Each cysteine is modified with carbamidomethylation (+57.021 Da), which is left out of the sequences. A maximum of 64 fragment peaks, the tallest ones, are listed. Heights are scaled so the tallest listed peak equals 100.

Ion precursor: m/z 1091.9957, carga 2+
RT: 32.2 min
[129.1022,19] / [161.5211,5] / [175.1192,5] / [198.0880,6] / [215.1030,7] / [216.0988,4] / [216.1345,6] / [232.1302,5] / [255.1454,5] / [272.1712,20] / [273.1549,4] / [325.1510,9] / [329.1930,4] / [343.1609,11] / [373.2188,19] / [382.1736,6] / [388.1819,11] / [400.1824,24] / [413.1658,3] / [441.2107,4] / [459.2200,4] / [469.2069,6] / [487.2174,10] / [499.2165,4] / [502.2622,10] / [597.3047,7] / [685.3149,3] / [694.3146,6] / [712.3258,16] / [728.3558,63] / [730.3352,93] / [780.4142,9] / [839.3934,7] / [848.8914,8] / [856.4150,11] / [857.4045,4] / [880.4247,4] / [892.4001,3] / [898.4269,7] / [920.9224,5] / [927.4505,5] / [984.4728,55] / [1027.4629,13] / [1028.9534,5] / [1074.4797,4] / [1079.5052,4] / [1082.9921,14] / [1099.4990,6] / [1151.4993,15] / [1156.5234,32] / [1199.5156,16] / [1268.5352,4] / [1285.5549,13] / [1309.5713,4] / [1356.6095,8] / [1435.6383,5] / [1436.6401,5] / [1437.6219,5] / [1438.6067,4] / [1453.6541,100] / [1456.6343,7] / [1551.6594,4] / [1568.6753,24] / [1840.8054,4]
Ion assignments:
mz,ion
175.1192,y1
198.0880,internal-SQ-H2O
215.1030,b2
216.0988,internal-SQ
216.1345,internal-SK
255.1454,y2-NH3
272.1712,y2
273.1549,internal-GSK
325.1510,b3-H2O
343.1609,b3
373.2188,y3
382.1736,b4-H2O
388.1819,internal-GSKD
400.1824,b4
413.1658,internal-DPAE
459.2200,a5
469.2069,b5-H2O
487.2174,b5
502.2622,y4
597.3047,b6-H2O
712.3258,b7-H2O
728.3558,y6
730.3352,b7
839.3934,y7-NH3
848.8914,y16++
856.4150,y7
892.4001,y17++
898.4269,b9
920.9224,y18++
927.4505,y8
984.4728,y9
1027.4629,b10
1082.9921,parent-H2O++
1099.4990,y10
1156.5234,y11
1199.5156,b12
1268.5352,y12-NH3
1285.5549,y12
1309.5713,b14-H2O
1356.6095,y13
1435.6383,y14-H2O
1436.6401,y14-NH3
1437.6219,b15-H2O
1438.6067,b15-NH3
1453.6541,y14
1551.6594,y15-NH3
1568.6753,y15
Peptide: [Formyl]-VSQGSKDPAEGDGAQPEETPR - probable
Molecular formula: C88H139N27O38
Theoretical neutral mass: 2181.9774 Da
Precursor mass error: -0.3 ppm
Intensity explained: 87%
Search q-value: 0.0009
Source protein: Neutral alpha-glucosidase AB (GANAB, Q14697)
Residues the ladder does not order: V1-S2, P16-E17

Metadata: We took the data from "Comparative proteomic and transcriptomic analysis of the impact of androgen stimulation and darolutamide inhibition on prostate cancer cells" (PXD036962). The sample is from Homo sapiens. Experimental condition: strain: VCaP; material: prostate cancer cell line. The proteins were cleaved with trypsin. Instrument: Q Exactive Plus (fragmentation by HCD).